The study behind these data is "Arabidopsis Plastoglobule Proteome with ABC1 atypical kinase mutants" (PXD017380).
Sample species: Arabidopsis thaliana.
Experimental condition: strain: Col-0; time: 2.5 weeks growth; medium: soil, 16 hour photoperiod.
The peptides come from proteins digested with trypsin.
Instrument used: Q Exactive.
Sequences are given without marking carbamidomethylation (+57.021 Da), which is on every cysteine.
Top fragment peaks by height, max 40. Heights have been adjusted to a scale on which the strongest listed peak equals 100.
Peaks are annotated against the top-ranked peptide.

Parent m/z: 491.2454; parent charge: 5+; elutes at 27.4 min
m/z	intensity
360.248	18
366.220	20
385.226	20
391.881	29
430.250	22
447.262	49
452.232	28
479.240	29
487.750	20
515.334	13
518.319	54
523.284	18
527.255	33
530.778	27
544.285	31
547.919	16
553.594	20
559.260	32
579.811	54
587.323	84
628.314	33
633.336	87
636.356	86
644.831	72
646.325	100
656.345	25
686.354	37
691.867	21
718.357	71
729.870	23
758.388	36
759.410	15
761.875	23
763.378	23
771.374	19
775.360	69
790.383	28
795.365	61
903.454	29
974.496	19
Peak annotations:
y_4: 447.262
y_6: 633.336
y_10++: 530.778
y_11++: 587.323
y_11+++: 391.881
y_12++: 644.831
y_13++: 718.357
y_13+++: 479.240
y_14++: 761.875
y_15++: 790.383
y_15+++: 527.255
b_6: 646.325
b_7: 759.410
y_4-NH3: 430.250
y_13-CH4SO++: 686.354
y_14-CH4SO++: 729.870
y_15-CH4SO++: 758.388
b_6-H2O: 628.314
Peptide: TDKPFGINGSM[Oxidation]DLRDGVDASGRK (0.90)
Mods: oxidation on M11 | Elemental formula: C101H166N32O37S | Error: +3.8 ppm | Cleavages seen: 10 of 22 | Precursor neutral mass: 2451.191 Da